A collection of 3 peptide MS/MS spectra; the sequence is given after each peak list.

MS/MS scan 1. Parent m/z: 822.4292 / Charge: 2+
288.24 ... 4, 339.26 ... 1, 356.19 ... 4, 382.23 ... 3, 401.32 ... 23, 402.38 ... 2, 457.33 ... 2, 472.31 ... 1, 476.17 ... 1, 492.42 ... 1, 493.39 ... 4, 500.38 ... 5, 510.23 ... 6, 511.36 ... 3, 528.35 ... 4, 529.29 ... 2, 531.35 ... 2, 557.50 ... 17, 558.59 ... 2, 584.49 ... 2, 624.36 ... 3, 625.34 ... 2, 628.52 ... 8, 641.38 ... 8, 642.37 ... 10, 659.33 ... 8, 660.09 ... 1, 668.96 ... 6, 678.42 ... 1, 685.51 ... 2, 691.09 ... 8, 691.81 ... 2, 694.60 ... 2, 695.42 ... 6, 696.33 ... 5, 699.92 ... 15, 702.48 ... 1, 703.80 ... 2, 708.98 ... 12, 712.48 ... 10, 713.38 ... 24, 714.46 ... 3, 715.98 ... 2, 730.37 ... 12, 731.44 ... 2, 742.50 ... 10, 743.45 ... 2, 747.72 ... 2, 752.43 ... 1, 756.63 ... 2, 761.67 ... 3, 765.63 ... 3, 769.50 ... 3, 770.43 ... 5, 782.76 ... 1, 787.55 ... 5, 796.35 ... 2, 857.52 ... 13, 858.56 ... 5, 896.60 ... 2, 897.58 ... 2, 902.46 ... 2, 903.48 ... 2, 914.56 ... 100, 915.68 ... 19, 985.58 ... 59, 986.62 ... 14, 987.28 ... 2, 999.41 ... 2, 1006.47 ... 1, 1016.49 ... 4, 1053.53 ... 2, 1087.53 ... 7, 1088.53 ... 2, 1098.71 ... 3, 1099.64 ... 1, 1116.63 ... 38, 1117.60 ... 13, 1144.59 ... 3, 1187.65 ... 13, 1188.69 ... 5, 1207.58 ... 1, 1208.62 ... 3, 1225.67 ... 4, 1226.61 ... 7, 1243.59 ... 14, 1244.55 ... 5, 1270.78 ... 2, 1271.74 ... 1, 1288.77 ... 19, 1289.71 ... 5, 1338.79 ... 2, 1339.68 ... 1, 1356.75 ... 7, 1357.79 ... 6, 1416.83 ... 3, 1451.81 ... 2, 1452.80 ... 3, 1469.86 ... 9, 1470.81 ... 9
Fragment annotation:
288.24: y2 +LR
401.32: y3 +L
557.50: y5 +GV
628.52: y6 +A
742.50: y7 +N
857.52: y8 +D
914.56: y9 +G
985.58: y10 +A
493.39: y10²⁺
1116.63: y11 +M
1187.65: y12 +A
1288.77: y13 +T
1416.83: y14 +Q
708.98: y14²⁺
765.63: y15²⁺ +L
356.19: b3 +NLQ
528.35: b5 +TA
659.33: b6 +M
730.37: b7 +A
787.55: b8 +G
902.46: b9 +D
1016.49: b10 +N
1087.53: b11 +A
1144.59: b12 +G
1243.59: b13 +V
1356.75: b14 +L
1469.86: b15 +L
896.60: y9-H2O
897.58: y9-NH3
1098.71: y11-H2O
699.92: y14-H2O²⁺
510.23: b5-H2O
641.38: b6-H2O
642.37: b6-NH3
712.48: b7-H2O
713.38: b7-NH3
769.50: b8-H2O
770.43: b8-NH3
1225.67: b13-H2O
1226.61: b13-NH3
1451.81: b15-H2O
1452.80: b15-NH3
402.38: y3 isotope
529.29: b5 isotope
558.59: y5 isotope
714.46: b7-NH3 isotope
731.44: b7 isotope
743.45: y7 isotope
858.56: y8 isotope
915.68: y9 isotope
986.62: y10 isotope
1088.53: b11 isotope
1117.60: y11 isotope
1188.69: y12 isotope
1244.55: b13 isotope
1289.71: y13 isotope
1357.79: b14 isotope
1470.81: b15 isotope
Candidates, best first:
  NLQTAMAGDNAGVLLR [99%]
Modifications: none; Organism: Mesomycoplasma hyopneumoniae; Precursor neutral mass: 1642.844 Da

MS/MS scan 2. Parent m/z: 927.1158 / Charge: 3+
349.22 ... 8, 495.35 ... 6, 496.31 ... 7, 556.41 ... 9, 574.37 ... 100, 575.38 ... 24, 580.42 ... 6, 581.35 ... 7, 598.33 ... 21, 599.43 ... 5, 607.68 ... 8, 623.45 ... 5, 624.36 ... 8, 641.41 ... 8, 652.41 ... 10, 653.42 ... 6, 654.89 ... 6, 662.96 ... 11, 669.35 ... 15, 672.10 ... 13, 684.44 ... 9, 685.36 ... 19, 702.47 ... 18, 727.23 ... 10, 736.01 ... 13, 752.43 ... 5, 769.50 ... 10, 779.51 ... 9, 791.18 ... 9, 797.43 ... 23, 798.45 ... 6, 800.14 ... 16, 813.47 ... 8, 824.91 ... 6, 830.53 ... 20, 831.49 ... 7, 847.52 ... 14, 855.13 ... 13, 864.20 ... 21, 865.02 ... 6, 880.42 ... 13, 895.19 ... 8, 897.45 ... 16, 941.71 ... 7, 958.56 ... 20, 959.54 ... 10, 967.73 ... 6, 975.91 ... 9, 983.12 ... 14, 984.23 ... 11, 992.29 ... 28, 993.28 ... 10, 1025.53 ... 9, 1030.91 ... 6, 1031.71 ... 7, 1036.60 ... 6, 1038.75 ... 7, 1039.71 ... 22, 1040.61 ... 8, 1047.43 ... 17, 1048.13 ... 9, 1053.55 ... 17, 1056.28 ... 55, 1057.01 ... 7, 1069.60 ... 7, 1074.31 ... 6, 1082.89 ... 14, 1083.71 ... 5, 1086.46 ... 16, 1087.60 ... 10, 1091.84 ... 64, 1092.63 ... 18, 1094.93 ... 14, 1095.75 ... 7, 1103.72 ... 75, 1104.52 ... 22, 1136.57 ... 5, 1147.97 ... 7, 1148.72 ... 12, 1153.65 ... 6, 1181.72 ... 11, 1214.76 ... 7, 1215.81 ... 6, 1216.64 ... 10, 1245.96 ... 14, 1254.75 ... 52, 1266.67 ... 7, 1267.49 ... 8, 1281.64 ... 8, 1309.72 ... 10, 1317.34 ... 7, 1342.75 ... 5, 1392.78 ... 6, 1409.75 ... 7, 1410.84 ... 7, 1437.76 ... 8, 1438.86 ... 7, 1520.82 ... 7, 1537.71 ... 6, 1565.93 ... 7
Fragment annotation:
349.22: y3 +TTK
574.37: y5 +PQ
702.47: y6 +Q
830.53: y7 +Q
958.56: y8 +Q
1086.46: y9 +Q
1214.76: y10 +Q
1342.75: y11 +Q
672.10: y11²⁺
736.01: y12²⁺ +Q
800.14: y13²⁺ +Q
864.20: y14²⁺ +Q
992.29: y16²⁺ +QQ
1056.28: y17²⁺ +Q
1091.84: y18²⁺ +A
598.33: b6
669.35: b7 +A
797.43: b8 +Q
1053.55: b10 +QQ
1181.72: b11 +Q
1309.72: b12 +Q
1437.76: b13 +Q
847.52: b15²⁺ +QQ
1039.71: b18²⁺ +QQQ
1103.72: b19²⁺ +Q
1266.67: b22²⁺ +PQT
1317.34: b23²⁺ +T
556.41: y5-H2O
684.44: y6-H2O
685.36: y6-NH3
813.47: y7-NH3
1069.60: y9-NH3
855.13: y14-H2O²⁺
983.12: y16-H2O²⁺
581.35: b6-NH3
652.41: b7-NH3
779.51: b8-H2O
1036.60: b10-NH3
641.41: a7
897.45: a9
1025.53: a10
1153.65: a11
575.38: y5 isotope
599.43: b6 isotope
798.45: b8 isotope
831.49: y7 isotope
959.54: y8 isotope
1087.60: y9 isotope
1215.81: y10 isotope
1438.86: b13 isotope
Candidates, best first:
  GTNPDLAQQQQQQQQQQQQPQTTK [99%]
Modifications: none; Organism: Mesomycoplasma hyopneumoniae; Precursor neutral mass: 2778.326 Da

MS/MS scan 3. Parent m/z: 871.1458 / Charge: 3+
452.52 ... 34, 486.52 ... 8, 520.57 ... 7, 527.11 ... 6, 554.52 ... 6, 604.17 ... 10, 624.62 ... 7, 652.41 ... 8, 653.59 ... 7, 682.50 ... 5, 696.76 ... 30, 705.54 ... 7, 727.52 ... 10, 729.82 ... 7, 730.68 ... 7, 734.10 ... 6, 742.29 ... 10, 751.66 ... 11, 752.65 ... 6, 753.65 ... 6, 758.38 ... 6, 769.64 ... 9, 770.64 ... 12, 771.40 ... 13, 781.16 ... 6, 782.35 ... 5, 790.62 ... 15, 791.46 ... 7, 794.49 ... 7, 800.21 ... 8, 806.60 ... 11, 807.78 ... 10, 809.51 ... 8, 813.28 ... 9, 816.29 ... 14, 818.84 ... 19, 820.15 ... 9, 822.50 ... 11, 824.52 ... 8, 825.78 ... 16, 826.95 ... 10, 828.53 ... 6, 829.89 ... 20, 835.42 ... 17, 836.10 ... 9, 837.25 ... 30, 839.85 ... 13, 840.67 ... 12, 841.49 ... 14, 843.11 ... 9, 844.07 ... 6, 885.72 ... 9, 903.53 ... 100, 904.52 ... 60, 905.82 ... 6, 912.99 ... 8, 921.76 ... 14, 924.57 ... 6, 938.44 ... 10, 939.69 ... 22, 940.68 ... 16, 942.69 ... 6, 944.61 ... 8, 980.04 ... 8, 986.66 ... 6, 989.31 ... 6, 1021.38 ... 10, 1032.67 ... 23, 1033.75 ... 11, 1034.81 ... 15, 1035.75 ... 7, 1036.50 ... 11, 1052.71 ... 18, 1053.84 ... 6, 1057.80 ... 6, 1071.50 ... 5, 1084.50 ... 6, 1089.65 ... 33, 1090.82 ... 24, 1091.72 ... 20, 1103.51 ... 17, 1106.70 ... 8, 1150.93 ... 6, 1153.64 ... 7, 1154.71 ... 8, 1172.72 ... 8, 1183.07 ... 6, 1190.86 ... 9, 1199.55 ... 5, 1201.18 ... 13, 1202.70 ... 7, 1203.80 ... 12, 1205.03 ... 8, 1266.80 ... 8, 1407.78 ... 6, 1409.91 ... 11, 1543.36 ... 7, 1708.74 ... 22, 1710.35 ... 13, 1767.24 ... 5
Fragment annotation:
806.60: y7
903.53: y8 +P
452.52: y8²⁺
1032.67: y9 +E
1089.65: y10 +G
1202.70: y11 +I
837.25: y16²⁺
769.64: b8
939.69: b10 +GI
1052.71: b11 +I
1409.91: b15
705.54: b15²⁺
790.62: b17²⁺ +IG
1103.51: b23²⁺
1153.64: b24²⁺ +T
652.41: b7-H2O
696.76: b15-H2O²⁺
904.52: y8 isotope
940.68: b10 isotope
1033.75: y9 isotope
1053.84: b11 isotope
1090.82: y10 isotope
Candidates, best first:
  LVSIGEAVGIIAAQSIGEPGTQLTMR [90%]
Modifications: none; Organism: Mesomycoplasma hyopneumoniae; Precursor neutral mass: 2610.416 Da

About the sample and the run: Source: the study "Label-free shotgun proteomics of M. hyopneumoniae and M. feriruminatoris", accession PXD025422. Organisms in this study: Mesomycoplasma hyopneumoniae 232 and Mycoplasma feriruminatoris. Washed cell pellets lysed in urea or SDS (FASP) buffer, reduced, alkylated, digested with Lys-C then trypsin, C18 desalted; nanoLC C18 120 min gradient on LTQ-Orbitrap Velos Pro, positive DDA top-20 CID. Conditions of this sample: strain: 232; material: cells; medium: Hayflick medium without glucose with 0.5% sodium pyruvate; time: 48 h growth. The proteins underwent trypsin digestion. MS/MS on LTQ Orbitrap Velos, fragmentation by CID. Low-resolution MS/MS; allow 0.5 m/z on fragment masses.